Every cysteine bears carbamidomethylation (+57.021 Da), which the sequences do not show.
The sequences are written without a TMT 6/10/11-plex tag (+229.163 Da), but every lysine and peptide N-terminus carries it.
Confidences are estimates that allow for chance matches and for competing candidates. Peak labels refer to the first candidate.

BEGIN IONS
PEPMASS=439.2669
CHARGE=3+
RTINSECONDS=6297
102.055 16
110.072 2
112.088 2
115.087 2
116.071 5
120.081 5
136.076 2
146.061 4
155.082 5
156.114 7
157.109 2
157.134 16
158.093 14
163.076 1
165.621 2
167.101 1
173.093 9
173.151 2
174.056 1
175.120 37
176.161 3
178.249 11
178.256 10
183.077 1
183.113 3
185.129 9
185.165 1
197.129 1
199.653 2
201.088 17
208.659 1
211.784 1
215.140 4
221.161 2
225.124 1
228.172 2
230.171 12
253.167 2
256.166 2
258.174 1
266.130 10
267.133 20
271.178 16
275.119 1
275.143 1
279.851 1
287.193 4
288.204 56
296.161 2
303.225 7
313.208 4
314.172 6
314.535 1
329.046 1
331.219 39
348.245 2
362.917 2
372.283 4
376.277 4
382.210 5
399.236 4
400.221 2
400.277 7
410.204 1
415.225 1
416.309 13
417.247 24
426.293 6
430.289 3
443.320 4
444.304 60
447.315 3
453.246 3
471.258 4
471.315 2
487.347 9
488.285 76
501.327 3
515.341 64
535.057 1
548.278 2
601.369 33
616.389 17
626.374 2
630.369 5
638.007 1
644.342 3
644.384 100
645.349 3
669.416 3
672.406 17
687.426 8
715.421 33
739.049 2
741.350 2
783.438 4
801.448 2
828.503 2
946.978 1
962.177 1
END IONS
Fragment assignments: 175.120 -> y1+ +R, 288.204 -> y2+ +L, 417.247 -> y3+ +E, 488.285 -> y4+ +A, 601.369 -> y5+ +L, 672.406 -> y6+ +A, 801.448 -> y7+ +E, 331.219 -> b1+ +T, 444.304 -> b2+ +I, 515.341 -> b3+ +A, 644.384 -> b4+ +E, 715.421 -> b5+ +A, 828.503 -> b6+ +L, 157.109 -> y1-H2O+, 158.093 -> y1-NH3+, 271.178 -> y2-NH3+, 399.236 -> y3-H2O+, 400.221 -> y3-NH3+, 471.258 -> y4-NH3+, 783.438 -> y7-H2O+, 426.293 -> b2-H2O+, 626.374 -> b4-H2O+, 303.225 -> a1+, 416.309 -> a2+, 487.347 -> a3+, 616.389 -> a4+, 687.426 -> a5+, 157.134 -> internal IA-CO, 173.093 -> internal AE-CO, 183.077 -> internal AE-H2O, 185.129 -> internal IA, 201.088 -> internal AE, 256.166 -> internal ALA, 296.161 -> internal IAE-H2O, 314.172 -> internal IAE, 102.055 -> imm(E), 112.088 -> imm(R-NH3), 230.171 -> cleaved tag
Assignment: TIAEALAELR (prob. 0.99)
Calculated monoisotopic mass: 1314.7710 Da | Error: +6.0 ppm | Share of listed intensity explained: 79% | Bonds covered: 9 of 9 | From protein: Acetyl-coenzyme A carboxylase carboxyl transferase subunit alpha (accA, B8FTK8) | Order taken from the database: none

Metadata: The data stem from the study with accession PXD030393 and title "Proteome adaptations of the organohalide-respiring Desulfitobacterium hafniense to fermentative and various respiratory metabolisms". The sample derives from Desulfitobacterium hafniense DCB-2. Sample conditions: strain: DCB-2; material: cells; extract: OFF-Gel peptide fraction; fraction: 02. Enzymatic digestion was performed using trypsin. Setup: Orbitrap Fusion Lumos, HCD.